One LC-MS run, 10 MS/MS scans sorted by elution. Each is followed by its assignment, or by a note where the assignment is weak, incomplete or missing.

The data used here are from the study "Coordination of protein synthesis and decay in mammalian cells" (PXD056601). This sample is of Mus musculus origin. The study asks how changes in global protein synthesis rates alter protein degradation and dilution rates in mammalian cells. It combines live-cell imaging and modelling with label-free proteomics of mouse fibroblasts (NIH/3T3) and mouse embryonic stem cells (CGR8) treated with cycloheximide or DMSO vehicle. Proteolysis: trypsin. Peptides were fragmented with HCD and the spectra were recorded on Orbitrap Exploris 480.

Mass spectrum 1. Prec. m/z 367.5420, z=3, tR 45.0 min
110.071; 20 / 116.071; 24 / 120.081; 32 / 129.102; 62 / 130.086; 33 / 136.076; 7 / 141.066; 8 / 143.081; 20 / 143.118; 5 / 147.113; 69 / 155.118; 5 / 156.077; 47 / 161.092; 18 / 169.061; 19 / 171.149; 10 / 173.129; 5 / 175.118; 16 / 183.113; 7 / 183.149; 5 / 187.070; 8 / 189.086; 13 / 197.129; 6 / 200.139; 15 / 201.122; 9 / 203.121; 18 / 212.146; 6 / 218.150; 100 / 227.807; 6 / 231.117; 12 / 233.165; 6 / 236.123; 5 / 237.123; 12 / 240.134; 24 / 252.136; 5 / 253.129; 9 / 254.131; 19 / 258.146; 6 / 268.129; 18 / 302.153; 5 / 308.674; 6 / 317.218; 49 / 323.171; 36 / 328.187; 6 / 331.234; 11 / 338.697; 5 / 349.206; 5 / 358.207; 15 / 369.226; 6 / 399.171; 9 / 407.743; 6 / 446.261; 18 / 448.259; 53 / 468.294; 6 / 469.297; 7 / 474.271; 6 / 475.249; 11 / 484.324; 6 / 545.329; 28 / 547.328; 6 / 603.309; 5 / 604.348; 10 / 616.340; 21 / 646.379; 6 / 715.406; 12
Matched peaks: 147.113 = y(1)+ +K; 616.340 = y(5)+; 308.674 = y(5)++; 715.406 = y(6)+ +V; 358.207 = y(6)++; 407.743 = y(7)++ +V; 187.070 = b(2)+ +EG; 129.102 = y(1)-H2O+; 130.086 = y(1)-NH3+; 116.071 = y(2)-NH3++; 328.187 = y(3)-NH3+; 349.206 = y(6)-H2O++; 169.061 = b(2)-H2O+; 268.129 = b(3)-H2O+; 258.146 = a(3)+
Proposed peptide: EGVVVDRPTK selected as M+1 0.99
Modifications: none
Calculated mass: 1098.6033 Da
Explained intensity: 29%
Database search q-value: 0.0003
From protein: 28S rRNA (uridine-N(3))-methyltransferase (Spout1, Q3UHX9)
Residues: 192-201

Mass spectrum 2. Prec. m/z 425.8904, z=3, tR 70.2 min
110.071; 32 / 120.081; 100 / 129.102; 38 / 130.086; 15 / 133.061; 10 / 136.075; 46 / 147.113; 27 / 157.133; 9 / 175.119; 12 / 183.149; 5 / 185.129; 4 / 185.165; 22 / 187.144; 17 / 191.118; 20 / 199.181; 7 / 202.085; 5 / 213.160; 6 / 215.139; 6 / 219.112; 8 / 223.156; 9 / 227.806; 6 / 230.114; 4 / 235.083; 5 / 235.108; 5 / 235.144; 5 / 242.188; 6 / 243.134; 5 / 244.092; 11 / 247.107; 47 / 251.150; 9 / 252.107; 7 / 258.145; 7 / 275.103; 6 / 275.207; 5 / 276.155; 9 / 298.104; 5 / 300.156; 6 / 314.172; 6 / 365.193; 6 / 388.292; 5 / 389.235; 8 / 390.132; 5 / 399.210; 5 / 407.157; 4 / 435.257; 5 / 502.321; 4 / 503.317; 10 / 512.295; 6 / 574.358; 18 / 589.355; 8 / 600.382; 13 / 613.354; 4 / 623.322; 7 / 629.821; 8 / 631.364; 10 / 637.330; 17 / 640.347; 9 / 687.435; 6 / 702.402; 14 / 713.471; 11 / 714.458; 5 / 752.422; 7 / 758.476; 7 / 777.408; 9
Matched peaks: 147.113 = y(1)+ +K; 275.207 = y(2)+ +K; 388.292 = y(3)+ +L; 503.317 = y(4)+ +D; 574.358 = y(5)+ +A; 687.435 = y(6)+ +L; 758.476 = y(7)+ +A; 390.132 = b(3)+ +EYD(-h2o); 129.102 = y(1)-H2O+; 130.086 = y(1)-NH3+; 435.257 = y(8)-NH3++; 275.103 = b(2)-H2O+; 300.156 = LAD internal; 136.075 = imm. Y
Proposed peptide: EYD(-h2o)QALADLKK 0.60 or E(-h2o)YDQALADLKK 0.30
The doubt is over which residue is modified.
From protein: Peptidyl-prolyl cis-trans isomerase D (Ppid, Q9CR16)
Residues: 322-332

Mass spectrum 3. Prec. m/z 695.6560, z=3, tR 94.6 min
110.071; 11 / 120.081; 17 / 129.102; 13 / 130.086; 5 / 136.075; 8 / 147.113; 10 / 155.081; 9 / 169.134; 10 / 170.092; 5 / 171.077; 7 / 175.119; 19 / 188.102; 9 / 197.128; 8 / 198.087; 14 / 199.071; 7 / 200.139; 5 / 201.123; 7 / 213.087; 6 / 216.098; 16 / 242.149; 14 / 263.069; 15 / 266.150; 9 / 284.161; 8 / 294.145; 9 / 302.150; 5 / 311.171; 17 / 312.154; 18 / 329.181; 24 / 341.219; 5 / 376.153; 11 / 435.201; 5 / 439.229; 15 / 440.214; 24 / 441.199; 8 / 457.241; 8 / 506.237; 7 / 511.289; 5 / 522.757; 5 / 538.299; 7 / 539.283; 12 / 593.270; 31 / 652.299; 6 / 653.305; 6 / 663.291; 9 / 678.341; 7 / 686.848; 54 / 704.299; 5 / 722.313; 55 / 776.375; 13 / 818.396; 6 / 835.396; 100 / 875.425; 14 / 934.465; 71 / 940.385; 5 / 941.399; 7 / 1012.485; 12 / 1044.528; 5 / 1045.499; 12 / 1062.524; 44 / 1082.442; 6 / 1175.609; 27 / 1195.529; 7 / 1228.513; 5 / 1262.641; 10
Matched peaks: 147.113 = y(1)+ +K; 818.396 = y(6)+; 875.425 = y(7)+ +G; 1012.485 = y(8)+ +H; 776.375 = y(13)++; 263.069 = b(2)+ +M(ox)D; 376.153 = b(3)+ +I; 129.102 = y(1)-H2O+; 130.086 = y(1)-NH3+; 199.071 = b(2)-CH4SO+; 312.154 = b(3)-CH4SO+; 110.071 = imm. H
Proposed peptide: M(ox)DISAPDVEVHGPEW(diox)NLK 0.35

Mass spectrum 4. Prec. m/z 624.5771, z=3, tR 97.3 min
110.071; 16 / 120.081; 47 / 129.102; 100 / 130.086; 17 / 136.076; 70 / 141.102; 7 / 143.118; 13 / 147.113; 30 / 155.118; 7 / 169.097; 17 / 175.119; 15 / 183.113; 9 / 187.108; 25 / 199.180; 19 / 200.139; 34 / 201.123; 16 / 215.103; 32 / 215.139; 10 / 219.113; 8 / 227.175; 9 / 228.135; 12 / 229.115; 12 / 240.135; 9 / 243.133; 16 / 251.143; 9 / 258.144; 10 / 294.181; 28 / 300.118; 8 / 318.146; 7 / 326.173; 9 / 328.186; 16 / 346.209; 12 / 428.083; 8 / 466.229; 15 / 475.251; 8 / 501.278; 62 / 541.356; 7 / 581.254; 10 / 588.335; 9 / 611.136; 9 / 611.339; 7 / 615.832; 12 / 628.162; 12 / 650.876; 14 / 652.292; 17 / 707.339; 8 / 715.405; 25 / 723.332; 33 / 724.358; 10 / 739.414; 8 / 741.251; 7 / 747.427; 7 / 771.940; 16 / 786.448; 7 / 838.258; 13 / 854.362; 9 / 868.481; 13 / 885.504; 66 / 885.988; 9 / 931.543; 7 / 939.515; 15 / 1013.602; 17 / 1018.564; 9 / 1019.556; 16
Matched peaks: 147.113 = y(1)+ +K; 294.181 = y(2)+ +F; 466.229 = y(4)+ +GD; 581.254 = y(5)+ +D; 652.292 = y(6)+ +A; 723.332 = y(7)+ +A; 854.362 = y(8)+ +M; 228.135 = b(2)+ +LN; 628.162 = b(5)+ +M(ox)E(fe)A; 741.251 = b(6)+ +I; 129.102 = y(1)-H2O+; 130.086 = y(1)-NH3+; 611.136 = b(5)-NH3+; 838.258 = b(7)-NH3+; 200.139 = a(2)+; 120.081 = imm. F; 136.076 = imm. Y
Proposed peptide: LNM(ox)EAINYMAADGDFK with an iron(III) ion in place of three protons (+52.911 Da) (unlocalised) 0.90
From protein: Galectin-1 (Lgals1, P16045)
Residues: 113-128

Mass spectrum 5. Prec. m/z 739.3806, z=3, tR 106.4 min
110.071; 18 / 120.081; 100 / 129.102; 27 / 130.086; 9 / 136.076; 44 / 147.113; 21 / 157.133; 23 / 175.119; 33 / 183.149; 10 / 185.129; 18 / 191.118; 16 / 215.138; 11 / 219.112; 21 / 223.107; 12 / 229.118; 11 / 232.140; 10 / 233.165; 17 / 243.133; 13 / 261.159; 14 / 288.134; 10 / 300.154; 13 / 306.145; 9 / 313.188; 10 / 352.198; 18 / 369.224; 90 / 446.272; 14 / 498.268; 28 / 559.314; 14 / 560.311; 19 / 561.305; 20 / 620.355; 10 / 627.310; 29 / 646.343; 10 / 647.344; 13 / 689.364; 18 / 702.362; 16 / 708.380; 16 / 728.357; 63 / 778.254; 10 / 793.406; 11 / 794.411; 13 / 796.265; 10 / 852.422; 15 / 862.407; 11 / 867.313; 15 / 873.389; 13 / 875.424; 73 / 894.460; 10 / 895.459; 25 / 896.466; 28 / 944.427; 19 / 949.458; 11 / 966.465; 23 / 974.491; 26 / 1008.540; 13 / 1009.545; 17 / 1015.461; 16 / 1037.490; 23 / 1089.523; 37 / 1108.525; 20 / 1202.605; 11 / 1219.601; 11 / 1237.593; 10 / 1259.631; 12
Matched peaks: 147.113 = y(1)+ +K; 261.159 = y(2)+ +N; 647.344 = y(5)+ +EKE; 498.268 = b(8)++; 627.310 = b(10)++ +EE; 129.102 = y(1)-H2O+; 130.086 = y(1)-NH3+; 852.422 = y(14)-H2O++; 110.071 = imm. H
Proposed peptide: DHKLIQLM(ox)EEIMAEKENK selected as M+1 0.30 or AEVAEKGDVGLVAENSRSTQR 0.05
The fragments do not clearly separate these candidates.

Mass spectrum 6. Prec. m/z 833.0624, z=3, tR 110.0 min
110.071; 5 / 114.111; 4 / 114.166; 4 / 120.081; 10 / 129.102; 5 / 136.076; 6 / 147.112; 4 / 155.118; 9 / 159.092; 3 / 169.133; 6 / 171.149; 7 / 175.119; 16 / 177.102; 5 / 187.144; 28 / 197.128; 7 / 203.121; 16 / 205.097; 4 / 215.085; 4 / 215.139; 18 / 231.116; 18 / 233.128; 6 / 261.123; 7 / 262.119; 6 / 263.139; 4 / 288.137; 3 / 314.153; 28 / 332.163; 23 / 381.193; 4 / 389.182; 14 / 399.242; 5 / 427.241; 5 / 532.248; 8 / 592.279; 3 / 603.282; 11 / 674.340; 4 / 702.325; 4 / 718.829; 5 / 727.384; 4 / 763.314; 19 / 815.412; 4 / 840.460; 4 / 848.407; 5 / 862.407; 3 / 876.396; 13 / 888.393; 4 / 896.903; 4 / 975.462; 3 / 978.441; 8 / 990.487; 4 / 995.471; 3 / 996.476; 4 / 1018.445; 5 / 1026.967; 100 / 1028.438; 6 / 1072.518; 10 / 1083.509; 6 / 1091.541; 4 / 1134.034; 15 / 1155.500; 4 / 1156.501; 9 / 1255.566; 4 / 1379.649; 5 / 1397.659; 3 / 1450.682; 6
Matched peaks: nothing assigned
Proposed peptide: not identified

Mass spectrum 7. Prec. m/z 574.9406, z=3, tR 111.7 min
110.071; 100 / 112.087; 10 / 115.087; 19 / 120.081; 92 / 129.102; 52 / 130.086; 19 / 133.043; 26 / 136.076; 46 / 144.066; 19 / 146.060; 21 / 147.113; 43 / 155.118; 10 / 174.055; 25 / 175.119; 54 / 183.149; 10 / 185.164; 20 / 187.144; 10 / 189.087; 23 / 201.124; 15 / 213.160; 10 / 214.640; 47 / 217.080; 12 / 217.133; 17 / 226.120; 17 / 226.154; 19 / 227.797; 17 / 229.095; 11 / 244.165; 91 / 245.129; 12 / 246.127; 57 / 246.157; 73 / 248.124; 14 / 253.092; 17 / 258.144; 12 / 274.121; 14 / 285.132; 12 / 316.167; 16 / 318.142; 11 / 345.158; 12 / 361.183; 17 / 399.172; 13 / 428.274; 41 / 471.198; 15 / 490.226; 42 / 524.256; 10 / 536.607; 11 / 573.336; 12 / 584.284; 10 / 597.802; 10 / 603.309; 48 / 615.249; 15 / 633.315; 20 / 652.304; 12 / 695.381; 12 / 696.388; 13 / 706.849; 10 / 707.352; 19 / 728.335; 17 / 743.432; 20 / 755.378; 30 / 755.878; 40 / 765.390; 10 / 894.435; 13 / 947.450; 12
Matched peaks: 175.119 = y(1)+ +R; 246.157 = y(2)+ +A; 361.183 = y(3)+ +D; 490.226 = y(4)+ +E; 603.309 = y(5)+ +L; 894.435 = y(7)+ +TW(kyn); 217.080 = b(2)+ +DT; 615.249 = b(5)+ +FNH; 728.335 = b(6)+ +L; 189.087 = a(2)+; 110.071 = imm. H; 112.087 = imm. R-NH3; 120.081 = imm. F
Proposed peptide: DTFNHLTTW(kyn)LEDAR 0.85
Modifications: oxidation to kynurenine on W9
Calculated mass: 1721.8009 Da
Mass error: -0.5 ppm
Explained intensity: 33%
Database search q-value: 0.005
From protein: Ras-related protein Rab-2A (Rab2a, P53994)
Residues: 92-105

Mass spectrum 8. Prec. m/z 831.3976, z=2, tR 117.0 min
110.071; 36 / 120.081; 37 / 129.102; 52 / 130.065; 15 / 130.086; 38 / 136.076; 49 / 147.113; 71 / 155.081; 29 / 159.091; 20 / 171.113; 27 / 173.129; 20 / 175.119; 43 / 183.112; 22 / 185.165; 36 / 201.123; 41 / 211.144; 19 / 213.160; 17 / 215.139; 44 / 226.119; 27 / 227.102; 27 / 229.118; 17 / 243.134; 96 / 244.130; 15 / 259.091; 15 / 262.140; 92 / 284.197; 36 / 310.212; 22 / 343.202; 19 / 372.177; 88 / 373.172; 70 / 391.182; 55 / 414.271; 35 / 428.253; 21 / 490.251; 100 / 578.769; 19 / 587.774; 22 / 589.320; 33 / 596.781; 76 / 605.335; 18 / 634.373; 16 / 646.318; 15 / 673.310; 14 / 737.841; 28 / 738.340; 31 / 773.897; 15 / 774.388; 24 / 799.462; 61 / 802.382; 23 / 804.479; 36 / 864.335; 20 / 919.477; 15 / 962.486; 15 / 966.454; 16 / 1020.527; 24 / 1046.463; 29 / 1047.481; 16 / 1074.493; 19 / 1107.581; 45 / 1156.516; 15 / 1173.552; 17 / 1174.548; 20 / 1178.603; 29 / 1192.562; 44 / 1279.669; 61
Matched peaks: 147.113 = y(1)+ +K; 262.140 = y(2)+ +D; 391.182 = y(3)+ +E; 490.251 = y(4)+ +V; 589.320 = y(5)+ +V; 799.462 = y(7)+ +PL; 243.134 = b(2)+ +IE; 372.177 = b(3)+ +E; 129.102 = y(1)-H2O+; 130.086 = y(1)-NH3+; 244.130 = y(2)-H2O+; 373.172 = y(3)-H2O+; 215.139 = a(2)+; 310.212 = PLV internal
Proposed peptide: IEEVPELPLVVEDK with an iron(III) ion in place of three protons (+52.911 Da) (unlocalised) 0.90
From protein: Large ribosomal subunit protein uL4 (Rpl4, Q9D8E6)
Residues: 144-157

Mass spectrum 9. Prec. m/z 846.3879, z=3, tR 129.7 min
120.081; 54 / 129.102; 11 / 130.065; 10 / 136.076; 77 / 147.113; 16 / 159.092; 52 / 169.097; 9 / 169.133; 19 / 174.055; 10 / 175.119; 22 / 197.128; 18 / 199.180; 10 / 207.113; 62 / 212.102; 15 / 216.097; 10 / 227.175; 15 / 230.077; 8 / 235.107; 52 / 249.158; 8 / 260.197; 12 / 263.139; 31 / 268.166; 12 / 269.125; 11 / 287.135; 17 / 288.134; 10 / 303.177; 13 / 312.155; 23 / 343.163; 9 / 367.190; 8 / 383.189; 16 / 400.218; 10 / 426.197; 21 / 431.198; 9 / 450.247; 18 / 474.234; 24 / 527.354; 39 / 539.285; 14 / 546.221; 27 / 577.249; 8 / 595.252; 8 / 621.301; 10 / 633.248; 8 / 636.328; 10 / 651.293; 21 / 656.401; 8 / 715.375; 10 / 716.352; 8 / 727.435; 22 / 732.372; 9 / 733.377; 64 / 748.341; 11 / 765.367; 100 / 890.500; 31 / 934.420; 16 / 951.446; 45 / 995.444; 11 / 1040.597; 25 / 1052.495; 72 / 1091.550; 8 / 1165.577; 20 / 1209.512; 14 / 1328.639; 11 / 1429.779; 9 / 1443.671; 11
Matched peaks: 175.119 = y(1)+ +R; 303.177 = y(2)+ +Q; 450.247 = y(3)+ +F; 636.328 = y(4)+ +W; 733.377 = y(5)+ +P; 367.190 = y(5)++; 951.446 = y(6)+ +W(diox); 1052.495 = y(7)+ +T; 1165.577 = y(8)+ +L; 1328.639 = y(9)+ +Y; 1443.671 = y(10)+ +D; 235.107 = b(2)+ +SF; 1209.512 = b(12)+; 716.352 = y(5)-NH3+; 934.420 = y(6)-NH3+; 207.113 = a(2)+; 230.077 = GGD internal; 343.163 = LGGD internal; 431.198 = PSM(ox)V internal; 546.221 = PSM(ox)VD internal; 120.081 = imm. F; 136.076 = imm. Y; 159.092 = imm. W
Proposed peptide: SFLGGDSPSM(ox)VDYLTW(diox)PWFQR 0.80 or SFLGGDSPSM(ox)VDYLTWPW(diox)FQR 0.10
The doubt is over which residue is modified.
From protein: Glutathione S-transferase omega-1 (Gsto1, O09131)
Residues: 162-182

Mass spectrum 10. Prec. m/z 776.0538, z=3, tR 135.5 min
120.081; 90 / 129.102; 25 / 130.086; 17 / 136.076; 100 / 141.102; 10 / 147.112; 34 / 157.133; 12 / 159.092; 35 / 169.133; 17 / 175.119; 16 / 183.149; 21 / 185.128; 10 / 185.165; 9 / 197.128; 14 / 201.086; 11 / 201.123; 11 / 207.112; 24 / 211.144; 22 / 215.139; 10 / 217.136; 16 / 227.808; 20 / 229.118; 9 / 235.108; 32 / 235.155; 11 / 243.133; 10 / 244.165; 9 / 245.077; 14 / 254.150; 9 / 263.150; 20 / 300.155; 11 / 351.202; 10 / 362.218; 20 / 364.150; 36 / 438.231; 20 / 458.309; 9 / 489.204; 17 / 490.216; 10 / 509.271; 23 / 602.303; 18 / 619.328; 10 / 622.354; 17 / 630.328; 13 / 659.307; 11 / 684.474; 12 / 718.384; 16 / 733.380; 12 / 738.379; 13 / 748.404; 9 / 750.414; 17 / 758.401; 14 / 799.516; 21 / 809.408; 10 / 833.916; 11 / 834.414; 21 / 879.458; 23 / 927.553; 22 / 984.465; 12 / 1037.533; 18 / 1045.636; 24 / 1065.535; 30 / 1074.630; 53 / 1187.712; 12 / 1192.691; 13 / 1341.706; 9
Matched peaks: 147.112 = y(1)+ +K; 351.202 = y(3)+ +GF; 438.231 = y(4)+ +S; 509.271 = y(5)+ +A; 622.354 = y(6)+ +L; 750.414 = y(7)+ +Q; 879.458 = y(8)+ +E; 1065.535 = y(9)+ +W; 833.916 = y(14)++; 489.204 = b(4)+; 659.307 = b(6)+ +VA; 129.102 = y(1)-H2O+; 130.086 = y(1)-NH3+; 733.380 = y(7)-NH3+; 217.136 = a(2)+; 157.133 = LA-CO internal; 185.128 = LA internal; 201.123 = EV-CO internal; 229.118 = EV internal; 245.077 = DE internal; 300.155 = EVA internal; 602.303 = PPMYI internal; 120.081 = imm. F; 136.076 = imm. Y; 159.092 = imm. W; 834.414 = y(14)++ M+1
Proposed peptide: LMDEVAPPMYIWEQLASGFK selected as M+1 0.99
Modifications: none
Calculated mass: 2324.1221 Da
Explained intensity: 50%
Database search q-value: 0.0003